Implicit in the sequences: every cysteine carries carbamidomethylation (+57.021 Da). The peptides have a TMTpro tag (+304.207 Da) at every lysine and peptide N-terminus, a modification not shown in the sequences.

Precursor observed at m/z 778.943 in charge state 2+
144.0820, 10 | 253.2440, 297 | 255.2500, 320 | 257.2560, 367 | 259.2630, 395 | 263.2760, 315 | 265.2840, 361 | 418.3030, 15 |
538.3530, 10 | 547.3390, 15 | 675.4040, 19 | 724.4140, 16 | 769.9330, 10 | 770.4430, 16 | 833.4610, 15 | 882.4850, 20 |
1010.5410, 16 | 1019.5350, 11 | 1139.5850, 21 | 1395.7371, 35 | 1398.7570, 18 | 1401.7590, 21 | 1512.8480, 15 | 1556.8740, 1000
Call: LEQGTGESK
Assignment confidence: very likely
Also possible: none
Modified residues: only the fixed ones
Calculated mass: 1555.8703 Da
Share of listed intensity explained: 35%
Backbone bonds with an ion: 5 of 8
Neutral mass: 1555.871 Da
Peak identities: b1 (418.3030), y2 (538.3530), b2 (547.3390), b3 (675.4040), y4 (724.4140), precursor-H2O++ (769.9330), b5 (833.4610), y6 (882.4850), y7 (1010.5410), b7 (1019.5350), y8 (1139.5850), precursor (1556.8740)

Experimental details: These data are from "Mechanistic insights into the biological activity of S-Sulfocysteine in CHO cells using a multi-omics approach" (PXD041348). The sample was prepared from Cricetulus griseus. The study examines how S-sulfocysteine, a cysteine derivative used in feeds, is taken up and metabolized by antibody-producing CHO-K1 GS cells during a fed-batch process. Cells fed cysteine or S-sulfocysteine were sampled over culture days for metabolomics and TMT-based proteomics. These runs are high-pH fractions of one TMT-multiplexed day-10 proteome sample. Recorded for this sample: run type: fraction series; strain: CHO-K1 GS; material: cells; extract: tryptic peptides, high pH reversed-phase fraction; fraction: fraction 2. Proteins were digested with trypsin. Measurements were performed with timsTOF Pro as the instrument.